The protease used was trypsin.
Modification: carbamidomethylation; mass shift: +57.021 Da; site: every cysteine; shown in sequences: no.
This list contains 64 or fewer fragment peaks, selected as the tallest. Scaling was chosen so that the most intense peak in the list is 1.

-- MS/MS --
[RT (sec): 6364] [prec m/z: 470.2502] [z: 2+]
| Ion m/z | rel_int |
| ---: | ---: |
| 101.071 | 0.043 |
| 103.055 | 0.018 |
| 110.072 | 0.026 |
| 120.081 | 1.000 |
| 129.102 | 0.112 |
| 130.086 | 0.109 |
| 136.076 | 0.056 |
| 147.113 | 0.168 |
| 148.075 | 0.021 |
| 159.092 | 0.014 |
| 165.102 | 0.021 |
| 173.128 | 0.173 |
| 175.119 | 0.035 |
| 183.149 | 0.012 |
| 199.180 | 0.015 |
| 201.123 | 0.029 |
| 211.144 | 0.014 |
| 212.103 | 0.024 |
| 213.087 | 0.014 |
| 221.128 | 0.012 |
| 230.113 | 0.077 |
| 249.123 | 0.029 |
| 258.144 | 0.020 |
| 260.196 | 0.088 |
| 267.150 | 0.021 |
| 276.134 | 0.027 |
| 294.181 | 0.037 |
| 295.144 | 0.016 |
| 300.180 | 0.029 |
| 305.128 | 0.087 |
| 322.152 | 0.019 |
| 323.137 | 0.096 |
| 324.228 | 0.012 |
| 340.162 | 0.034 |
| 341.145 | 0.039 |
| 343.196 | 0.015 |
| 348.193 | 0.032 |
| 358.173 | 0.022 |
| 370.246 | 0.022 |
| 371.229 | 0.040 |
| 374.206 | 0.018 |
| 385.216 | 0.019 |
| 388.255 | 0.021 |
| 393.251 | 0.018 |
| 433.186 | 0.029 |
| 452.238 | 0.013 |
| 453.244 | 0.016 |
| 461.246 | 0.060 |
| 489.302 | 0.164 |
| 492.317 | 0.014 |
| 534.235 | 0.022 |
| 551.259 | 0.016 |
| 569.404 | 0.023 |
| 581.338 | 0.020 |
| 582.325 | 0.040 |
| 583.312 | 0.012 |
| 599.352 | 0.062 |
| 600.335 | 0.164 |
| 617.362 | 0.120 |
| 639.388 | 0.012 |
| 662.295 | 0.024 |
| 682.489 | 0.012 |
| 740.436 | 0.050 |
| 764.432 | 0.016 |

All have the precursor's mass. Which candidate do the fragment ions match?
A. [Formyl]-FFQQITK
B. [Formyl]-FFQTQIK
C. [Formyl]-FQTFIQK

It is B, [Formyl]-FFQTQIK. The b and y ions that match come to 5 for A, 7 for B and 3 for C.

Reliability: strong
Fragment assignments: 147.113: y1; 260.196: y2; 388.255: y3; 489.302: y4; 617.362: y5; 764.432: y6; 323.137: b2; 129.102: y1-H2O; 130.086: y1-NH3; 370.246: y3-H2O; 371.229: y3-NH3; 599.352: y5-H2O; 600.335: y5-NH3; 300.180: y5-H2O 2+; 374.206: y6-NH3 2+; 305.128: b2-H2O; 433.186: b3-H2O; 534.235: b4-H2O; 662.295: b5-H2O; 148.075: a1; 295.144: a2; 461.246: p-H2O 2+; 212.103: internal-QT-H2O; 230.113: internal-QT; 276.134: internal-FQ; 340.162: internal-QTQ-H2O; 343.196: internal-TQI; 358.173: internal-QTQ; 101.071: immonium Q; 120.081: immonium F